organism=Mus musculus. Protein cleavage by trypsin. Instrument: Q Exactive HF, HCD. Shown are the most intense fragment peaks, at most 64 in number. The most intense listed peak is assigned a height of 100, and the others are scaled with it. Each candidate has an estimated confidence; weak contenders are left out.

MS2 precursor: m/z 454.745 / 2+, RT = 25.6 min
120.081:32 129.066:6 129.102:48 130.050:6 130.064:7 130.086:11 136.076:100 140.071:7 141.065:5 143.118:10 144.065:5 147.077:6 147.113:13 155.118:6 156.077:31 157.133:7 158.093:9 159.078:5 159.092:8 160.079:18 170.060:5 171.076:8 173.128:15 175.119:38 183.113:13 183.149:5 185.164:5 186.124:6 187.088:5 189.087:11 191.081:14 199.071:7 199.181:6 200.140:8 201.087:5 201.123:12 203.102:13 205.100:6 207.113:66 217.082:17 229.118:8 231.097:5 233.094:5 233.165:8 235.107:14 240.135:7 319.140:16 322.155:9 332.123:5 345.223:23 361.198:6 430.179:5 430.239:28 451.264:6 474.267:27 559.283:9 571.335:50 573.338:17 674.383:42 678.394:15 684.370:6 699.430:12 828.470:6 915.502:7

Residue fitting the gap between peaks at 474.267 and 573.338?
The gap amounts to 99.071; the matching residue is valine (V) at residue mass 99.068.

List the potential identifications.
  AYTVEGIR: 0.99

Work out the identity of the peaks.
imm(Y) 136.08, y1-NH3 158.09, y1 175.12, a2 207.11, b2 235.11, y3 345.22, y4 474.27, y5 573.34, y6 674.38

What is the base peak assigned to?
m/z 136.076 = imm(Y); the immonium ion of tyrosine.

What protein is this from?
Cytochrome b-c1 complex subunit 2, mitochondrial (Uqcrc2, Q9DB77), residues 120 to 127.

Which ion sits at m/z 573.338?
That's y5 at m/z 573.338, in other words the last 5 residues (VEGIR), charge 1+.

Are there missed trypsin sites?
None were missed.